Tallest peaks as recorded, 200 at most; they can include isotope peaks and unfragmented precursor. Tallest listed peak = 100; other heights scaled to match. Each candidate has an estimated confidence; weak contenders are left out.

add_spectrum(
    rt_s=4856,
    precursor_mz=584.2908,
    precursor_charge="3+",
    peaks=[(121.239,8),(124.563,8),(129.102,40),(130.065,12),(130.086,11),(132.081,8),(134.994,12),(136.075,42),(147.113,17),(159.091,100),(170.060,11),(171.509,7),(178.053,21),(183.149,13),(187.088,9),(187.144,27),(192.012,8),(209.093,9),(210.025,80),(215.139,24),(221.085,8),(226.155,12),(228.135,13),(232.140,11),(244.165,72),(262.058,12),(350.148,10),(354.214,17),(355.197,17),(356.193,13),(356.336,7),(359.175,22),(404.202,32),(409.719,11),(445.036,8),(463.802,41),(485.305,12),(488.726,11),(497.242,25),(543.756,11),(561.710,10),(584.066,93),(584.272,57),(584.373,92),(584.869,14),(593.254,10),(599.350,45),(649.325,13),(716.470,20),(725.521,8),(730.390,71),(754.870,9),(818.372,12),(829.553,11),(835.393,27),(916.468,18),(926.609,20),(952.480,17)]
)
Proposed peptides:
* NKKGDEYWMNLQPK: 0.99
Chemical formula: C78H119N21O23S
Precursor mass error: -0.2 ppm
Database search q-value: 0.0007
Precursor neutral mass: 1749.851 Da
Stretches of unproven order: N1-K2, K3-Y7, L11-Q12
Peak identities:
y1-H2O: 129.102
y1-NH3: 130.086
Y immonium: 136.075
y1: 147.113
W immonium: 159.091
y2-H2O: 226.155
int. NL: 228.135
y2: 244.165
int. YW: 350.148
b3-NH3: 354.214
y3-NH3: 355.197
int. NLQ: 356.193
int. MNL: 359.175
y4: 485.305
y5: 599.350
y6: 730.390
y12^2+: 754.870
b7-NH3: 818.372
b7: 835.393
y7: 916.468

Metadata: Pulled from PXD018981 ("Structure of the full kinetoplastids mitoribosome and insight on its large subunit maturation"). Species listed for the study: Leishmania tarentolae and Trypanosoma cruzi cruzi. Cryo-EM study of mitoribosomes purified from the kinetoplastid parasites Leishmania tarentolae and Trypanosoma cruzi. Proteomics of the purified mitoribosome samples identifies their protein composition. The two species are analysed separately, without a treatment comparison. Cleaved with trypsin. Measurements were performed with Q Exactive as the instrument.